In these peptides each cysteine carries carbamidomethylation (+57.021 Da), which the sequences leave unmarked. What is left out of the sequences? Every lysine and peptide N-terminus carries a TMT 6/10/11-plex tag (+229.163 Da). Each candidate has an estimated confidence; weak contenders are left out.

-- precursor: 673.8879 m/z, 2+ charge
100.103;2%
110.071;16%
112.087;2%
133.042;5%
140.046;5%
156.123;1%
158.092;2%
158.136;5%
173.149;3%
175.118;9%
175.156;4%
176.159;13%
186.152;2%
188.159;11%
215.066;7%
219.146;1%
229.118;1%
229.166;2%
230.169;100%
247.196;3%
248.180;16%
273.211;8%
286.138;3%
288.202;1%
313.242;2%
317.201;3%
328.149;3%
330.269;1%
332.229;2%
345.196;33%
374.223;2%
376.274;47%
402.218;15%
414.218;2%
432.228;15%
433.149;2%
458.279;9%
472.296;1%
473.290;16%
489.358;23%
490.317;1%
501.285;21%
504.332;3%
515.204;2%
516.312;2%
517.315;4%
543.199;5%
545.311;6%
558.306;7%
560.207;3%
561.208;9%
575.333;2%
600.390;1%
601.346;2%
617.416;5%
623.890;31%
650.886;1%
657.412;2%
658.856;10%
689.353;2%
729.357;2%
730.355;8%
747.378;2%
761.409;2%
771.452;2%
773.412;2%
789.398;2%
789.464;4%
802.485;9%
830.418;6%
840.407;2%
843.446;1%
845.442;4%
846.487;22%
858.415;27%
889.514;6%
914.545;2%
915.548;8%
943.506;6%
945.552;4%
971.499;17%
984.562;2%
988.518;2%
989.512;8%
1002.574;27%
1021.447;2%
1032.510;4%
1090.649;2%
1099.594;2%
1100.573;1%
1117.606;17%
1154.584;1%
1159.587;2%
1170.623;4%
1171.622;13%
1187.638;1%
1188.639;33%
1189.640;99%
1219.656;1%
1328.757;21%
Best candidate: DGVGDGQLK
How sure: 99%
Chemical formula: C52[13C]8H101N13[15N]2O19
Error: +0.4 ppm
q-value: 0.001
Neutral mass: 1345.761 Da
Residues the ladder does not order: D5-G6
Fragment annotation:
  230.169 tag ion
  376.274 y(1)
  345.196 b(1)
  1002.574 y(8)
  858.415 b(7)
  489.358 y(2)
  846.487 y(6)
  501.285 b(3)
  971.499 b(8)
  402.218 b(2)
  730.355 b(6)
  558.306 b(4)
  830.418 a(7)
  943.506 a(8)
  617.416 y(3)
  945.552 y(7)
  789.464 y(5)
  317.201 a(1)
  374.223 a(2)
  984.562 y(8)-H2O
  771.452 y(5)-H2O
  657.412 y(4)-NH3
  840.407 b(7)-H2O
  600.390 y(3)-NH3

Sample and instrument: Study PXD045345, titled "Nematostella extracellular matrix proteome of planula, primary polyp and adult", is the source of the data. Organism: Nematostella vectensis. Recorded for this sample: material: decellularized mesoglea (extracellular matrix). Cleavage enzyme: trypsin. The peptides were measured on Q Exactive.